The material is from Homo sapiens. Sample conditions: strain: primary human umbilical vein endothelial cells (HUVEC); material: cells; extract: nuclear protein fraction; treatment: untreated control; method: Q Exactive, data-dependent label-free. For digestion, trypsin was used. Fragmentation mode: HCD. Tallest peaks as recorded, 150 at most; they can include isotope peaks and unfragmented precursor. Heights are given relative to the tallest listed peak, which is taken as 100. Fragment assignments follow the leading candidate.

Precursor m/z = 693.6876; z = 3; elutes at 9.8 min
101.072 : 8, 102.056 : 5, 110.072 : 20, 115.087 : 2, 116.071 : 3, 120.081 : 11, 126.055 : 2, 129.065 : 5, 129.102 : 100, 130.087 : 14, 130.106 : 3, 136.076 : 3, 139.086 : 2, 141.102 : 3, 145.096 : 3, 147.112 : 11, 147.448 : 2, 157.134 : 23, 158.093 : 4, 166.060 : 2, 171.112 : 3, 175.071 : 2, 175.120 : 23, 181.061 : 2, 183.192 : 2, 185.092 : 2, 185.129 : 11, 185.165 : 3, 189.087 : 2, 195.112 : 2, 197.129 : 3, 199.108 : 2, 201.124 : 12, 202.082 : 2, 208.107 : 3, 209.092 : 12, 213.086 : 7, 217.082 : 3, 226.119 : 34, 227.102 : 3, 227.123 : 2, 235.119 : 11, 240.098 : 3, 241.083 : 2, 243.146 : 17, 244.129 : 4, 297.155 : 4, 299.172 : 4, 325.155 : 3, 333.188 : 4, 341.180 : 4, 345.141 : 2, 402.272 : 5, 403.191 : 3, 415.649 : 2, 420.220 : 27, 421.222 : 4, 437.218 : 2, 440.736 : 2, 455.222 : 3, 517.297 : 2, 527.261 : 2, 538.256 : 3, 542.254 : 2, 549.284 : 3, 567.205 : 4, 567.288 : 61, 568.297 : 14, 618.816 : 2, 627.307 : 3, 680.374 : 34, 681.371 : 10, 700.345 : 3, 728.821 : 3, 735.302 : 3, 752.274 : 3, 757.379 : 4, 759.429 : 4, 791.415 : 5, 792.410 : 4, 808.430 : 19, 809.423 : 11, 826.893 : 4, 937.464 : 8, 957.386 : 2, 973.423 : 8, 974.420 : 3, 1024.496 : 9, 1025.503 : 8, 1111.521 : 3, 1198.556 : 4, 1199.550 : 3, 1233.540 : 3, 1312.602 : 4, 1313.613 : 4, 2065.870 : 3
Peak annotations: 175.120 y1; 333.188 y3; 420.220 y4; 567.288 y5; 680.374 y6; 808.430 y7; 937.464 y8; 1024.496 y9; 1111.521 y10; 1198.556 y11; 1312.602 y12; 826.893 y15^2; 185.129 b2; 299.172 b3; 700.345 b13^2; 158.093 y1-NH3; 403.191 y4-NH3; 549.284 y5-H2O; 791.415 y7-NH3; 627.307 b12-H2O^2; 157.134 a2; 341.180 int KPD; 345.141 int SEQ; 455.222 int NKPD; 542.254 int PDKNS; 101.072 Q immonium; 102.056 E immonium; 120.081 F immonium; 421.222 y4+i; 568.297 y5+i; 681.371 y6+i; 1025.503 y9+i; 1199.550 y11+i; 1313.613 y12+i
Top candidate: LANKPDKNSSSEQLFSSAR (99%)
Mods: none | Formula: C87H143N27O32 | Bond coverage: 14 of 18 | Protein match: Cell division cycle-associated 7-like protein (CDCA7L, Q96GN5) | Residues: 153-171 | Taxon: Homo sapiens